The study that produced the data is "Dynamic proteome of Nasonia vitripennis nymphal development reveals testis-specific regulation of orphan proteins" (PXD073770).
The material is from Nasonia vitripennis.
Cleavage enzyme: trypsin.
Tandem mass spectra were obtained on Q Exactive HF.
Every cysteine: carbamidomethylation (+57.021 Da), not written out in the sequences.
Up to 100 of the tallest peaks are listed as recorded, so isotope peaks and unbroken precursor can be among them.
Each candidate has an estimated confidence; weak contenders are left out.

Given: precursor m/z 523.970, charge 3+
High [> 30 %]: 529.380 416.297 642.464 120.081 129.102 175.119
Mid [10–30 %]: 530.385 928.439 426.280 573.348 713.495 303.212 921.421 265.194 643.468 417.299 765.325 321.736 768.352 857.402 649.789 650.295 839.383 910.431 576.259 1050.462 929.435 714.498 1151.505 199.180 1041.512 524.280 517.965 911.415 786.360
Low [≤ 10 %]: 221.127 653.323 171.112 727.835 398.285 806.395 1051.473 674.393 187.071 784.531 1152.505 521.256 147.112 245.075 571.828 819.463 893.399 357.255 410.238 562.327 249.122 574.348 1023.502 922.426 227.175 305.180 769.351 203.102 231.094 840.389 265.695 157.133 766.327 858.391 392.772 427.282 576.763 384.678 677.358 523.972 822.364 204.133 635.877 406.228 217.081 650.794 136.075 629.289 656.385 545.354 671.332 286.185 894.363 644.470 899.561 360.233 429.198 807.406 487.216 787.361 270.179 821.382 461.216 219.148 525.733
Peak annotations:
171.11  int. GL
175.12  y1
187.07  b2
199.18  int. LI-CO
217.08  int. ED-CO
227.18  int. LI
245.08  int. ED
265.19  y4 2+
265.70  y4 2+ 13C
286.19  y2-NH3
303.21  y2
321.74  y5 2+
357.26  y6 2+
384.68  b7-H2O 2+
392.77  y7 2+
398.29  y3-H2O
410.24  b4-H2O
416.30  y3
417.30  y3 13C
429.20  b8 2+
487.22  int. KNED
517.97  p-H2O 3+
521.26  b10 2+
523.97  p 3+
529.38  y4
530.39  y4 13C
571.83  y10 2+
635.88  y11 2+
642.46  y5
643.47  y5 13C
644.47  y5 13C2
653.32  b6-H2O
671.33  b6
713.50  y6
714.50  y6 13C
768.35  b7-H2O
769.35  b7-H2O 13C
784.53  y7
786.36  b7
787.36  b7 13C
839.38  b8-H2O
840.39  b8-H2O 13C
857.40  b8
899.56  y8
910.43  b9-H2O
911.42  b9-NH3
928.44  b9
929.44  b9 13C
1023.50  b10-H2O
1041.51  b10
Possible identities:
- EGLKNEDAALIIKR - 99%
Molecular formula: C68H120N20O22
Monoisotopic mass: 1568.8886 Da
Bonds covered: 11 of 13
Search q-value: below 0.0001
Precursor neutral mass: 1568.888 Da
Stretches of unproven order: E1-G2, N5-E6
Likely interfering peptide: RIGVFTEDEDTTGK/3 at m/z 523.26, with y1 147.11, y2 204.13, y3 305.18, y4 406.23, b4 426.28, b5 573.35, y6 650.30, b6 674.39, y7 765.33, y8 894.36